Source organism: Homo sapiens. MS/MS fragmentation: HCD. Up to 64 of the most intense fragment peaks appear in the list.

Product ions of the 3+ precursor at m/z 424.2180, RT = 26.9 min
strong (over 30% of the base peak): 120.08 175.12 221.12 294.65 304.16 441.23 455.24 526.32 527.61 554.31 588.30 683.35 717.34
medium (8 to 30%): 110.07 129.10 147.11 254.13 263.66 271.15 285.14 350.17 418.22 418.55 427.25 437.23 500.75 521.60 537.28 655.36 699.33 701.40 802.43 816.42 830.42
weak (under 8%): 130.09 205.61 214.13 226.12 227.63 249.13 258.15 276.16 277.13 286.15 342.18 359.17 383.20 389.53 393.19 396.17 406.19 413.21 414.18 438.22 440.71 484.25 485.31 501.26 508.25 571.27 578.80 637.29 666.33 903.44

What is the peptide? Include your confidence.
NRPSVEFHER
Confidence in the match: 0.99

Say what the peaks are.
- y(3), 441.23
- b(6), 683.35
- y(4), 588.30
- b(4), 455.24
- b(5), 554.31
- y(3)++, 221.12
- Imm-F, 120.08
- y(4)++, 294.65
- y(2), 304.16
- y(5), 717.34
- a(5), 526.32
- y(1), 175.12
- Imm-H, 110.07
- y(5)-H2O, 699.33
- a(6), 655.36
- b(2), 271.15
- b(2)-NH3, 254.13
- parent-NH3+++, 418.55
- b(4)-H2O, 437.23
- b(7), 830.42
- y(5)-H2O++, 350.17
- parent-H2O+++, 418.22
- a(7), 802.43
- y(8)++, 500.75
- b(5)-NH3, 537.28
- a(4), 427.25
- internal-FH, 285.14
- y(7), 903.44
- internal-PSVE, 413.21
- y(4)-NH3, 571.27
- y(5)++, 359.17
- y(2)-H2O, 286.15
- b(8)++, 484.25
- b(6)-NH3, 666.33
- y(9)++, 578.80
- b(6)++, 342.18

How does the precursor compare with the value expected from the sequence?
The m/z calculates to 424.2144, so the error is +8.4 ppm.

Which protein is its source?
WW domain-binding protein 4 (WBP4, O75554), residues 23 to 32.

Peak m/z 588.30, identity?
The peak at m/z 588.30 comes from y(4), that is, the last 4 residues (FHER), charge 1+.

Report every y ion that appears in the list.
y1, y2, y3, y4, y5, y7, y8 and y9.